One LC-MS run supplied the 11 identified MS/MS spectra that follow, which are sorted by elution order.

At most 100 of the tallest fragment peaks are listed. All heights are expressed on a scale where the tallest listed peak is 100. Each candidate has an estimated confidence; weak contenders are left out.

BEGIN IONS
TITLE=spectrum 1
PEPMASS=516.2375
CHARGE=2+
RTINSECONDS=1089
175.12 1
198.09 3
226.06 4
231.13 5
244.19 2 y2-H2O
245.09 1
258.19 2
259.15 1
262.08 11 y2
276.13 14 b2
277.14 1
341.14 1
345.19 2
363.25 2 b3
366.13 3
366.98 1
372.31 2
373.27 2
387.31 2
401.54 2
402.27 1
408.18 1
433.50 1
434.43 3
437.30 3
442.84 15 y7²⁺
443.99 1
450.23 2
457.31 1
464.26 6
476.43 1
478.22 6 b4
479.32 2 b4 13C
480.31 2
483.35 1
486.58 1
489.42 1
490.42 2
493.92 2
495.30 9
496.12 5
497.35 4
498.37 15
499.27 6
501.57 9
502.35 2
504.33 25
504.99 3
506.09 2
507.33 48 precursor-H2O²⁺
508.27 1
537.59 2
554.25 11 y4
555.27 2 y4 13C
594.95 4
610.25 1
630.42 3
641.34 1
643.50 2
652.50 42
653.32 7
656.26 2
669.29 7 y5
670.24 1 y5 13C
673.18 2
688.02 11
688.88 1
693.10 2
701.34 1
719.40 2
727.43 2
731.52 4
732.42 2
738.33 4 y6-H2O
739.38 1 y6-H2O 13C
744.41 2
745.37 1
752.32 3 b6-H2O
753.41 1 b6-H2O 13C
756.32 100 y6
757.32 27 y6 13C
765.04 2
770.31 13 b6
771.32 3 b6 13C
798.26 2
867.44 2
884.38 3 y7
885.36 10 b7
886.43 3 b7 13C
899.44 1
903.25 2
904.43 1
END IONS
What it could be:
1. FKSDYEDK [0.99]
Matched intensity: 54% | Species: Butyrivibrio fibrisolvens

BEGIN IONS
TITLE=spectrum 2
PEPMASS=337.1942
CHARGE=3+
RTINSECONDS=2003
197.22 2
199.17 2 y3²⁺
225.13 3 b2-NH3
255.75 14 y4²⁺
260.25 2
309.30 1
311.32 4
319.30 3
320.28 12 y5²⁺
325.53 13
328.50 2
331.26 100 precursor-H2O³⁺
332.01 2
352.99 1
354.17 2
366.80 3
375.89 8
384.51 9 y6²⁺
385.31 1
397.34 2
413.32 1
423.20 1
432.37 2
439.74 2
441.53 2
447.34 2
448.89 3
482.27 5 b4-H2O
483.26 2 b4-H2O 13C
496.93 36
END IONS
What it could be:
1. QLEELHIK [0.99]
Matched intensity: 61% | Species: Butyrivibrio fibrisolvens

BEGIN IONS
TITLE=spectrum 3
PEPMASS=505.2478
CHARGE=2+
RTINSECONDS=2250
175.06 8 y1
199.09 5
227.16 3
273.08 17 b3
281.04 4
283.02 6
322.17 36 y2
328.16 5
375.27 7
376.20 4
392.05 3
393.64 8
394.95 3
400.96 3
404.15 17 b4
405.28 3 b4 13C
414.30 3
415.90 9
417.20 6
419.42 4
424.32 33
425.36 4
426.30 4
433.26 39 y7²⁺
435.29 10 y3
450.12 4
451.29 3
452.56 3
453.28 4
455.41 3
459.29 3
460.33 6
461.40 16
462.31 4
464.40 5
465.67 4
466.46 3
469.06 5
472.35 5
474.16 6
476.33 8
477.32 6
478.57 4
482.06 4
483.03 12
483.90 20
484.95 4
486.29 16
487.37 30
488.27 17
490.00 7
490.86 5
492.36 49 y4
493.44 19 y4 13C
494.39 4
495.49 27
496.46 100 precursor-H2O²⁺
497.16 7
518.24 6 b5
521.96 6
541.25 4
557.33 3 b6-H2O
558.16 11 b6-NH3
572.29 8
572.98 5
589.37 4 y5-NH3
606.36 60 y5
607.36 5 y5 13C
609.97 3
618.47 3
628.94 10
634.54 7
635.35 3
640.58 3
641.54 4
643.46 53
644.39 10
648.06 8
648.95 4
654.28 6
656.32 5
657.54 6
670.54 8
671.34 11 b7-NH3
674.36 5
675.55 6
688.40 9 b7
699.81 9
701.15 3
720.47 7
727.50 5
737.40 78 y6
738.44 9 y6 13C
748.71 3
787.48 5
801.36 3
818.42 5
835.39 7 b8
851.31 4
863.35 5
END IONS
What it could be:
1. SGQMNGLFR [0.99]
Matched intensity: 46% | Species: Butyrivibrio fibrisolvens

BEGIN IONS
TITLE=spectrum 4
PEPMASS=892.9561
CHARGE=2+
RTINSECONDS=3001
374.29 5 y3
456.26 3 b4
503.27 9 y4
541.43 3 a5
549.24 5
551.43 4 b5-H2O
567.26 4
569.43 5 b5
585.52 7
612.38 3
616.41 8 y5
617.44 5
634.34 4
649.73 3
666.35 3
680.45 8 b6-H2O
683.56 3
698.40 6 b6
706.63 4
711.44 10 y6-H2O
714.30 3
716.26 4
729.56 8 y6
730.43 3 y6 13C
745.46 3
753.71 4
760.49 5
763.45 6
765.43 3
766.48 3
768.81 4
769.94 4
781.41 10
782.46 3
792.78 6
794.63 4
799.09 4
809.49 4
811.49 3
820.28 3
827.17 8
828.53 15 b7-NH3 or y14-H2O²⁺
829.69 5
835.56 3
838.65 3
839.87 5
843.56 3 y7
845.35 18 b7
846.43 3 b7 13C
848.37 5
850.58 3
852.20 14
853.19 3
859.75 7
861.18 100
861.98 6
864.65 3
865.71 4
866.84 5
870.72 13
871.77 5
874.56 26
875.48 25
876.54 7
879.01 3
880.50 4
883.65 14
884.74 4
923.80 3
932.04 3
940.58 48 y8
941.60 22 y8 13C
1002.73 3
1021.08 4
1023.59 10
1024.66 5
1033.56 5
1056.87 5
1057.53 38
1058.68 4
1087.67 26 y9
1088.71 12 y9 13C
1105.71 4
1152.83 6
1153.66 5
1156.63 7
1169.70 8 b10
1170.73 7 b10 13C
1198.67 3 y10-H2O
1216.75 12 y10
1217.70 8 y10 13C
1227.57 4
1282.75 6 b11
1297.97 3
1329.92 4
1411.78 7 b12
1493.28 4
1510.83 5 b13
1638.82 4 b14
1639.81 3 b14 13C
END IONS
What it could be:
1. [Gln->pyro-Glu]-QKDTLEM[Oxidation]PNLIEVQK [0.99]
Matched intensity: 36% | Species: Butyrivibrio fibrisolvens

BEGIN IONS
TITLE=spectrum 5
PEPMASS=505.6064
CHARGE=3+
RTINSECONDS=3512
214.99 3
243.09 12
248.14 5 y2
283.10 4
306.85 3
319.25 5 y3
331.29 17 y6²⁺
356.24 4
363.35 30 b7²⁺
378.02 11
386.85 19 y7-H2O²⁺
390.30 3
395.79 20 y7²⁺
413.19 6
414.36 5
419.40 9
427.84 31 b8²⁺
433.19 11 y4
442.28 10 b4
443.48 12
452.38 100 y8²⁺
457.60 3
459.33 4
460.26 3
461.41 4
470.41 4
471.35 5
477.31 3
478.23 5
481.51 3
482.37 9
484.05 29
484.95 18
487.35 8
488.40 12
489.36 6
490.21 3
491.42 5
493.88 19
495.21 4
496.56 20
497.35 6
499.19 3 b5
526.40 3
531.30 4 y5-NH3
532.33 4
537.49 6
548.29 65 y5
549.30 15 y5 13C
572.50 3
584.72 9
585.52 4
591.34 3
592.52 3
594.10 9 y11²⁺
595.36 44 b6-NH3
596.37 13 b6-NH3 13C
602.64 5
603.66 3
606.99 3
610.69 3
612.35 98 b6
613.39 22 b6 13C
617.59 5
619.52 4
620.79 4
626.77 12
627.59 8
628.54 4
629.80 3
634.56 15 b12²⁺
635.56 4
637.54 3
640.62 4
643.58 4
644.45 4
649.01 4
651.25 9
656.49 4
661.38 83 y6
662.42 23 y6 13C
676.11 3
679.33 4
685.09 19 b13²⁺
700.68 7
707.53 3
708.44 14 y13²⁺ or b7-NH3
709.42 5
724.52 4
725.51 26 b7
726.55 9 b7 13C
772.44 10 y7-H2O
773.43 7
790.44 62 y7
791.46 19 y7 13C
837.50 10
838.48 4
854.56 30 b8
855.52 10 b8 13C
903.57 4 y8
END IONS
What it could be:
1. VDNIGIIEIDNATK [0.99]
Matched intensity: 67% | Species: Butyrivibrio fibrisolvens

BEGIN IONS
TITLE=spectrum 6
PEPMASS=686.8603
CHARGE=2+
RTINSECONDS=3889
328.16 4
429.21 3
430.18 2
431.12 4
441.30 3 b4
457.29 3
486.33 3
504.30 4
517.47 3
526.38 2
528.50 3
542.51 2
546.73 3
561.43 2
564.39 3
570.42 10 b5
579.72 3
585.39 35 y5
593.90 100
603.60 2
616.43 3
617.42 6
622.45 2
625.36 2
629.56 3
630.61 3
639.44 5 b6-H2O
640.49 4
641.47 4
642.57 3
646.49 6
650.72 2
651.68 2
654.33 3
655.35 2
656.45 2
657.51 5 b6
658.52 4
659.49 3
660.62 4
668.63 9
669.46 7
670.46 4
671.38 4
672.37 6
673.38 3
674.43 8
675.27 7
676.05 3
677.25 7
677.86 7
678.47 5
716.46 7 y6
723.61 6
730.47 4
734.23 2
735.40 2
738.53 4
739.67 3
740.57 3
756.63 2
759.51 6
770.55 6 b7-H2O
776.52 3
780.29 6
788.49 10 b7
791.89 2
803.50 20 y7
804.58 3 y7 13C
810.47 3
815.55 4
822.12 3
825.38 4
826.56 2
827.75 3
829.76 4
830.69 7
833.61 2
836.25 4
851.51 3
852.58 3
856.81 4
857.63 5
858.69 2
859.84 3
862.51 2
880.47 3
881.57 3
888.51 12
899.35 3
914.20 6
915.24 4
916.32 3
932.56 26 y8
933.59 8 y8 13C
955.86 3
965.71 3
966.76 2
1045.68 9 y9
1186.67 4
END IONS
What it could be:
1. VDIIESMPEALR [0.99]
Matched intensity: 26% | Species: Butyrivibrio fibrisolvens

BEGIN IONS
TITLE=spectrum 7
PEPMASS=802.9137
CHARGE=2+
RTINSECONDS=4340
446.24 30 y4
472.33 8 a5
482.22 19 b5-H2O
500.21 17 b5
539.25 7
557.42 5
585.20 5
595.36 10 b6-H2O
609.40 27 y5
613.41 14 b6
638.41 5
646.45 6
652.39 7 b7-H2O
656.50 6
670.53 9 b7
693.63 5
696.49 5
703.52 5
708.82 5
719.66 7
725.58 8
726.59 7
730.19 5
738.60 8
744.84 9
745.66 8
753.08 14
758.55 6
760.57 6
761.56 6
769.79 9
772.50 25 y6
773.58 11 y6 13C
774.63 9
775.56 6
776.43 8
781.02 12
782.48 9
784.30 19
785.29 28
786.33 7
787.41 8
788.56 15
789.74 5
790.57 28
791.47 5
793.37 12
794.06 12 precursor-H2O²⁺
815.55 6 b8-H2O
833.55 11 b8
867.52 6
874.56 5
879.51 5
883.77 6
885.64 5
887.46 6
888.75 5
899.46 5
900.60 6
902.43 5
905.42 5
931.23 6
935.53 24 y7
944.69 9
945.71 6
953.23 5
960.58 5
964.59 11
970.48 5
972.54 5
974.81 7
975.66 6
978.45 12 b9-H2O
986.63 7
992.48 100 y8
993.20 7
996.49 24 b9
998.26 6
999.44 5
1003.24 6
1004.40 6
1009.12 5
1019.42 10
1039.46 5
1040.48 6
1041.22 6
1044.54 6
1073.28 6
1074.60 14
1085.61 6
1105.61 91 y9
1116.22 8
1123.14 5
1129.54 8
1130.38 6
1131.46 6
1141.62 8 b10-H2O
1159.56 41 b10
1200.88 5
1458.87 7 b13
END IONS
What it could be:
1. GIDTIIGYYYPTTK [0.99]
Matched intensity: 47% | Species: Butyrivibrio fibrisolvens

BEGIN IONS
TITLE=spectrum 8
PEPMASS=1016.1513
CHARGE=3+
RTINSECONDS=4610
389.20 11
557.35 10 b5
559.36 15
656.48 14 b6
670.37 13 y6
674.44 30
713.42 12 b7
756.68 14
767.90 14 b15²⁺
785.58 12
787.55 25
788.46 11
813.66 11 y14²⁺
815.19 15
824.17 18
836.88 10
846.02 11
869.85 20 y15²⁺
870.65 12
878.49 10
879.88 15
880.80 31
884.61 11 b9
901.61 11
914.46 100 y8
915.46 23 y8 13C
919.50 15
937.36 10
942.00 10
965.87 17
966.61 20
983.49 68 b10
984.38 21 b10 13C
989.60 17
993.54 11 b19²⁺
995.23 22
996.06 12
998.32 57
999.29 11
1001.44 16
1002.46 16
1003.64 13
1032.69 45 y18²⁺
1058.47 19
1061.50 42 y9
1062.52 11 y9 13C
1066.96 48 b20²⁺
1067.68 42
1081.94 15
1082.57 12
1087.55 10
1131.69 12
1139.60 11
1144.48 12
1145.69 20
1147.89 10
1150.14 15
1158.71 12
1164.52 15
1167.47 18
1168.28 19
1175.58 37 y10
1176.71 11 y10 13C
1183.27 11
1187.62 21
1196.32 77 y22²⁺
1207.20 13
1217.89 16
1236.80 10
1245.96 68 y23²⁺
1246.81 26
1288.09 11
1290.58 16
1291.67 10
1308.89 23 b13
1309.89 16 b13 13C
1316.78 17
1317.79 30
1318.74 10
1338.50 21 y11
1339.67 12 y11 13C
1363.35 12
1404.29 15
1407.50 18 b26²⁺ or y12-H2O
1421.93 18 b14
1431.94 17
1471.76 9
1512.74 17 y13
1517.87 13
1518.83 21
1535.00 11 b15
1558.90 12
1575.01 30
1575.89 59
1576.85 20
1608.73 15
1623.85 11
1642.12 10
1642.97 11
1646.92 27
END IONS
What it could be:
1. LNTDIVGGNVPDIILSSYNM[Oxidation]PM[Oxidation]DSYASK [0.99]
Matched intensity: 40% | Species: Butyrivibrio fibrisolvens

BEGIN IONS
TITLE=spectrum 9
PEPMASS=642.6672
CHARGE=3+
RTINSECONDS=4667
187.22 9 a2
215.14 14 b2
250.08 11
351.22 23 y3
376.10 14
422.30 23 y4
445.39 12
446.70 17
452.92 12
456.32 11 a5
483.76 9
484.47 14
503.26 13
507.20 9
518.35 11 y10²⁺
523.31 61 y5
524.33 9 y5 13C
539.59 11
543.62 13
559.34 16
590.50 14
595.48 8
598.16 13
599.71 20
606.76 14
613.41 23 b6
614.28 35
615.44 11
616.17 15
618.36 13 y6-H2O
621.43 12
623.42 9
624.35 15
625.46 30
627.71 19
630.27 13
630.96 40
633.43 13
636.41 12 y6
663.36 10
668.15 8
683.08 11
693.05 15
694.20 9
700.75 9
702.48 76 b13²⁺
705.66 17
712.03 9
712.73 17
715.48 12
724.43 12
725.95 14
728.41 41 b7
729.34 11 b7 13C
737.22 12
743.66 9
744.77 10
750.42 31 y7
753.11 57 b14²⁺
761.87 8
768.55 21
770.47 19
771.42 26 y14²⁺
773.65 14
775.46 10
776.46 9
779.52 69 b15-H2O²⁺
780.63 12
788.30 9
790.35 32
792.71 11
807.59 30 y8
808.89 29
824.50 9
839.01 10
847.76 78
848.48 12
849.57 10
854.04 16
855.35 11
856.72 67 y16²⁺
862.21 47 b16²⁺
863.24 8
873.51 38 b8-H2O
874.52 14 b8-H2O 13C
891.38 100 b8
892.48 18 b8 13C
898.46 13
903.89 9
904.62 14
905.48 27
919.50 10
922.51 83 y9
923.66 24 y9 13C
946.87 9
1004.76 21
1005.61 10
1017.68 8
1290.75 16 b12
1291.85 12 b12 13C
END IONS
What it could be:
1. TIGLVEDYIDGNLTAFGK [0.99]
Matched intensity: 48% | Species: Butyrivibrio fibrisolvens

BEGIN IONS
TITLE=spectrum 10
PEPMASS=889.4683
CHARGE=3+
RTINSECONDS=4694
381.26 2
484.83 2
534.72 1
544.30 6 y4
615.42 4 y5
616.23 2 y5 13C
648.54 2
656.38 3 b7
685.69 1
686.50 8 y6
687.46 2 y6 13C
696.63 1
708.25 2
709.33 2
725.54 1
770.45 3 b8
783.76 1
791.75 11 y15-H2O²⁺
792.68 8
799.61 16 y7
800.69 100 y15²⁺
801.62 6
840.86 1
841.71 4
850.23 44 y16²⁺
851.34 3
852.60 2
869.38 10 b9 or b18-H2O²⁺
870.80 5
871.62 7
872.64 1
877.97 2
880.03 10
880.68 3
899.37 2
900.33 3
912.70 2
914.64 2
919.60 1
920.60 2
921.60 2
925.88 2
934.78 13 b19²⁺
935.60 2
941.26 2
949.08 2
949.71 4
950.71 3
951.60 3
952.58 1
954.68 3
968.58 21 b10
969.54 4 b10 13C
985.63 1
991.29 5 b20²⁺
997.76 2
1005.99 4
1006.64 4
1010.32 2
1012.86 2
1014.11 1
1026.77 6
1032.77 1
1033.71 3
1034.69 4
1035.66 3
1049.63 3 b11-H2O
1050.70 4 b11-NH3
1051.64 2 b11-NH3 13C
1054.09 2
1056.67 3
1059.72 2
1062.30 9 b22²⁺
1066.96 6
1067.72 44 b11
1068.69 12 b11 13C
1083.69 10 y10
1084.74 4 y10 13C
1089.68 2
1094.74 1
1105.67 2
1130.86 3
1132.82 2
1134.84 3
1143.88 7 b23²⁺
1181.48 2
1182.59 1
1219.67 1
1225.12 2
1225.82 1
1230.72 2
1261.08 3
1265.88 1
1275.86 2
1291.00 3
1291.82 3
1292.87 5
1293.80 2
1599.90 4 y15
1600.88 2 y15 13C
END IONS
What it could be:
1. IADGDAINVVVPTGNFGNILAAYYAK [0.99]
Matched intensity: 65% | Species: Butyrivibrio fibrisolvens

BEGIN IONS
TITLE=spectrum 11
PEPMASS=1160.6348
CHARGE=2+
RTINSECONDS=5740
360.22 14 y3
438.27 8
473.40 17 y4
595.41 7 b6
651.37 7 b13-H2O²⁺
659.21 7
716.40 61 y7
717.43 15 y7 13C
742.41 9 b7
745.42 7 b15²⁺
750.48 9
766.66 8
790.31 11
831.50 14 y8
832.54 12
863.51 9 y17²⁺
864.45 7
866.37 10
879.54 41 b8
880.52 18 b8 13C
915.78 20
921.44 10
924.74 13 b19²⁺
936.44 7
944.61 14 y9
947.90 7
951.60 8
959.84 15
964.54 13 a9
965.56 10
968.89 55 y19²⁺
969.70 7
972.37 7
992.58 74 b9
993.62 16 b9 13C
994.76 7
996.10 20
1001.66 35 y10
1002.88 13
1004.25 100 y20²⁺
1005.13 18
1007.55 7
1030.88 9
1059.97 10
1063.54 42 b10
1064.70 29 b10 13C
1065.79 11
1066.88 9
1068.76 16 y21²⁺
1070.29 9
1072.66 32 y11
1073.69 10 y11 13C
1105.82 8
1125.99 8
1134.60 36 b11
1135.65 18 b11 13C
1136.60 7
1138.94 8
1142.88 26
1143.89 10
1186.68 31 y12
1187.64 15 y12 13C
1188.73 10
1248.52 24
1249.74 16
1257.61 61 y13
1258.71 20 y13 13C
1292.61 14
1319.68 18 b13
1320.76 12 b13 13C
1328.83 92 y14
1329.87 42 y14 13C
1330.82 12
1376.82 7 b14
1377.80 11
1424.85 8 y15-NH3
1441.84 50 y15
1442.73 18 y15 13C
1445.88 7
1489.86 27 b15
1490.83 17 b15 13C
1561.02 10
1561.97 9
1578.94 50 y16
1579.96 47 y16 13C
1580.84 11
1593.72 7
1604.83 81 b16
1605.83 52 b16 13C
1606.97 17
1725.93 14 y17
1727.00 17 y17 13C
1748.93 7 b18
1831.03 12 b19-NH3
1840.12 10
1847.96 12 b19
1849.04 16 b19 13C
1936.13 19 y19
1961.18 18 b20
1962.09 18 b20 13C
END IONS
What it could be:
1. ALEAPLFHIAANAGLDGSVIVNK [0.99]
Matched intensity: 75% | Species: Butyrivibrio fibrisolvens

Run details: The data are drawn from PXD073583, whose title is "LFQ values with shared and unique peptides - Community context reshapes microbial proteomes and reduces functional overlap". Synthetic consortia of gut-derived bacteria were grown as single cultures, pairwise cultures and four-member communities in YCFA medium with wheat straw fiber or fructose as the carbon source. Proteomes of cell pellets and supernatants were profiled to test how community partners, versus carbon source, shape each species' protein abundance and functional overlap. Protease: trypsin. Spectra were acquired by CID fragmentation. The fragment scans are low resolution (about ±0.5 m/z).